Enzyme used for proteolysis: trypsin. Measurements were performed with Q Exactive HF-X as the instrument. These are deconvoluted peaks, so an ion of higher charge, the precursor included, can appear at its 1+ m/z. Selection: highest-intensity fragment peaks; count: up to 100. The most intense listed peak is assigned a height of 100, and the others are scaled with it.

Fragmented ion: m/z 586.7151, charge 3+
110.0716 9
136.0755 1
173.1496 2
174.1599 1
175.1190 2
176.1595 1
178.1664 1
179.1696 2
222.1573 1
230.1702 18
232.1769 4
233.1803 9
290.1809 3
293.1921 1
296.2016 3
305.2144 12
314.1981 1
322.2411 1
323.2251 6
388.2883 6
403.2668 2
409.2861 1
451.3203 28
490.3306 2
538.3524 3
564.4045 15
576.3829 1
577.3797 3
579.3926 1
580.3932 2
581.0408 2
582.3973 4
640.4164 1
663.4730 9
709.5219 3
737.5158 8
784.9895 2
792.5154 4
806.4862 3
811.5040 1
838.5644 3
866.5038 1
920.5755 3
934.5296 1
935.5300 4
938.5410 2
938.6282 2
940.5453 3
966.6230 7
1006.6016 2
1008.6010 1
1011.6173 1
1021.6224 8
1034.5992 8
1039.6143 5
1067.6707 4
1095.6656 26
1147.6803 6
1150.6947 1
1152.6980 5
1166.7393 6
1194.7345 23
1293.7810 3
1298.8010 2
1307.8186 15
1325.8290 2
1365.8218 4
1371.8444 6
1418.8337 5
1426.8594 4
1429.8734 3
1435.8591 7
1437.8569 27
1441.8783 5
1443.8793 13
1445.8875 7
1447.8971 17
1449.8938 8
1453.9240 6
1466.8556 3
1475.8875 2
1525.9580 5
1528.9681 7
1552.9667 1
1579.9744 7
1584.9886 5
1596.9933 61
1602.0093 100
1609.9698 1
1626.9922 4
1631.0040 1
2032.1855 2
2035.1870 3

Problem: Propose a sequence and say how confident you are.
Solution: (+304.21)-K(+304.21)TQEVIK(+304.21) (confidence 99%)

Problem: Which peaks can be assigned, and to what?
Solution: y1 (451.3203), b4 (1095.6656), b5 (1194.7345), y2 (564.4045), b6 (1307.8186), whole tag (305.2144), y3 (663.4730), y6 (1021.6224), b1 (737.5158), b3 (966.6230), a5 (1166.7393), a4 (1067.6707), y4 (792.5154), b2 (838.5644), y5 (920.5755), a1 (709.5219), a3 (938.6282), p-NH3^3 (581.0408)

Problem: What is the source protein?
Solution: Early endosome antigen 1 (EEA1, A0A9F5MV58), residues 1254 to 1260.

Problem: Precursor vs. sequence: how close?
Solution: The calculated m/z equals 586.7150; accordingly, the error equals +0.1 ppm.

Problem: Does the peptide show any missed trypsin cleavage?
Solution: The missed-cleavage count is 1, with no cut after K1.

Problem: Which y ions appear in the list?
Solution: y1, y2, y3, y4, y5 and y6.